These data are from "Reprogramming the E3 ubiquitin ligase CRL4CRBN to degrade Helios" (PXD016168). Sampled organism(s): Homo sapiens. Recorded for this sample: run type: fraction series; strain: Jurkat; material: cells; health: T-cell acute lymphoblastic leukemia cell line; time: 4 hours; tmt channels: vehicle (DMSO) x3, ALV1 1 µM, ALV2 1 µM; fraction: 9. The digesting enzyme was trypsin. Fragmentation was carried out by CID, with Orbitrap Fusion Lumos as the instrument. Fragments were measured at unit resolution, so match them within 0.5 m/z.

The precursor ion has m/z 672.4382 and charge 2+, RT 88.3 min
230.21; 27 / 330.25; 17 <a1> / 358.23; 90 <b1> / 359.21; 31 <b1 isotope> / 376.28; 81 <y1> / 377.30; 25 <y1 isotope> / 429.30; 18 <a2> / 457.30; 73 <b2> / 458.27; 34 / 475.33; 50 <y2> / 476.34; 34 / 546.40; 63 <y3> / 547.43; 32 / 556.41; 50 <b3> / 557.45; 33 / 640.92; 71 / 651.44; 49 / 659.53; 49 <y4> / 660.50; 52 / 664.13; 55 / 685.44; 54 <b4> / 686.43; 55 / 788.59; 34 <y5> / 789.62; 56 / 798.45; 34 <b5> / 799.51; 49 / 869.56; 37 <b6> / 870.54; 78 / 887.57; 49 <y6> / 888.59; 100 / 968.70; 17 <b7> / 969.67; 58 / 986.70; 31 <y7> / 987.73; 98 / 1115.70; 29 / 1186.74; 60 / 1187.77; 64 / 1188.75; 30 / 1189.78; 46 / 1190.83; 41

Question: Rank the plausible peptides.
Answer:
#1 (tmt)-QVVELAVK(tmt), 99%